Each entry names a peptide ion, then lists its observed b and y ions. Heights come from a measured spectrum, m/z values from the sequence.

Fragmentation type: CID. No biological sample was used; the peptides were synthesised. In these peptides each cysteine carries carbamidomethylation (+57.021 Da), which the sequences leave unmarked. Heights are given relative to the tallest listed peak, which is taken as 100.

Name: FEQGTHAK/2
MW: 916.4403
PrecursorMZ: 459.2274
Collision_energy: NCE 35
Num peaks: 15
147.113 12 y1
218.150 7 y2
257.143 12 y5^2
277.118 57 b2
321.172 14 y6^2
350.656 20 b6^2
355.209 19 y3
386.175 34 b7^2
405.177 38 b3
462.198 5 b4
513.278 28 y5
641.337 100 y6
700.305 6 b6
770.379 17 y7
771.342 28 b7

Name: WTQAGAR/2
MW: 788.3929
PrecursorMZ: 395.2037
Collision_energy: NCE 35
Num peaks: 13
175.119 6 y1
246.156 3 y2
251.640 3 y5^2
288.134 44 b2
302.164 1 y6^2
303.178 23 y3
374.215 31 y4
416.193 4 b3
487.230 8 b4
502.273 100 y5
544.251 1 b5
603.321 21 y6
615.289 1 b6

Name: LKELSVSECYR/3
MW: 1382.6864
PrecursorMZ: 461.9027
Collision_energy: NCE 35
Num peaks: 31
175.119 5 y1
186.118 1 b3^2
242.186 6 b2
249.610 3 y3^2
286.176 2 b5^2
314.131 10 y4^2
335.710 20 b6^2
338.182 12 y2
357.647 100 y5^2
371.229 3 b3
379.226 15 b7^2
407.182 12 y6^2
443.748 15 b8^2
450.698 15 y7^2
484.313 13 b4
498.213 51 y3
507.240 1 y8^2
523.763 6 b9^2
571.345 20 b5
571.761 20 y9^2
605.295 1 b10^2
627.255 40 y4
635.808 5 y10^2
670.413 42 b6
714.288 64 y5
757.445 6 b7
813.356 1 y6
886.488 1 b8
900.388 1 y7
1046.519 1 b9
1142.515 1 y9

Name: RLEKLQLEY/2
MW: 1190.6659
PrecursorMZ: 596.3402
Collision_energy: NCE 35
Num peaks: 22
182.081 3 y1
264.169 2 b4^2
270.192 11 b2
311.124 5 y2
320.711 2 b5^2
384.740 12 b6^2
397.226 1 y6^2
399.235 46 b3
424.208 9 y3
441.282 24 b7^2
505.803 100 b8^2
518.290 1 y8^2
527.330 25 b4
552.266 13 y4
640.414 29 b5
665.350 2 y5
768.473 60 b6
793.445 6 y6
881.557 37 b7
922.488 1 y7
1010.599 5 b8
1035.572 2 y8

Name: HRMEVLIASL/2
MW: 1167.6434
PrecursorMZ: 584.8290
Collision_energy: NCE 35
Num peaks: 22
219.134 10 y2
290.171 6 y3
294.167 2 b2
327.163 1 b5^2
383.705 12 b6^2
403.255 5 y4
425.208 5 b3
440.247 50 b7^2
475.766 100 b8^2
516.299 5 y9^2
516.339 5 y5
519.282 94 b9^2
554.250 5 b4
615.408 2 y6
653.319 10 b5
744.450 1 y7
766.403 20 b6
875.491 1 y8
879.487 41 b7
950.524 16 b8
1031.592 2 y9
1037.556 2 b9

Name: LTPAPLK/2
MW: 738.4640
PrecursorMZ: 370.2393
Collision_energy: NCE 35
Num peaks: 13
147.113 1 y1
214.647 1 y4^2
215.139 50 b2
263.173 27 y5^2
312.192 1 b3
313.697 1 y6^2
357.250 1 y3
383.229 1 b4
428.287 1 y4
480.282 1 b5
525.340 100 y5
593.366 1 b6
626.387 1 y6

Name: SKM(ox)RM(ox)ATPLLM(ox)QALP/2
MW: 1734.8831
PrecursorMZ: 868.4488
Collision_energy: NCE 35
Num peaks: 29
300.192 1 y3
428.250 1 y4
468.225 1 b8^2
519.271 1 b4
575.286 1 y5
581.310 1 b10^2
654.827 1 b11^2
666.306 1 b5
687.368 1 y12^2
718.857 2 b12^2
737.343 2 b6
754.375 12 b13^2
760.885 1 y13^2
801.454 1 y7
810.917 100 b14^2
838.391 4 b7
898.507 2 y8
935.444 1 b8
999.554 1 y9
1048.528 1 b9
1070.591 1 y10
1161.612 2 b10
1217.627 1 y11
1308.647 1 b11
1373.728 1 y12
1436.706 1 b12
1507.743 1 b13
1520.763 1 y13
1620.827 1 b14

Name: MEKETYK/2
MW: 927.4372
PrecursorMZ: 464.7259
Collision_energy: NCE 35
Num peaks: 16
147.113 8 y1
261.090 24 b2
270.637 1 y4^2
310.141 6 b5^2
310.176 6 y2
334.684 9 y5^2
389.185 6 b3
391.673 3 b6^2
399.206 11 y6^2
411.224 24 y3
518.228 14 b4
540.266 26 y4
619.276 7 b5
668.361 100 y5
782.339 16 b6
797.404 42 y6

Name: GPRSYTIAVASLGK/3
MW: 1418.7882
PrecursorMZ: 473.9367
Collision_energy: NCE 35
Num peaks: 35
147.113 1 y1
155.081 1 b2
159.113 1 y3^2
204.134 8 y2
238.147 1 y5^2
281.143 1 b5^2
287.682 17 y6^2
311.183 2 b3
317.218 13 y3
323.200 33 y7^2
331.666 6 b6^2
379.742 81 y8^2
388.208 63 b7^2
398.215 1 b4
404.250 34 y4
423.727 100 b8^2
430.266 3 y9^2
475.287 1 y5
508.780 21 b10^2
552.296 10 b11^2
555.314 1 y11^2
561.278 4 b5
574.356 87 y6
608.838 4 b12^2
633.364 1 y12^2
637.349 6 b13^2
645.393 98 y7
662.326 22 b6
681.891 3 y13^2
758.477 6 y8
775.410 26 b7
846.447 16 b8
859.525 1 y9
945.515 1 b9
1016.552 1 b10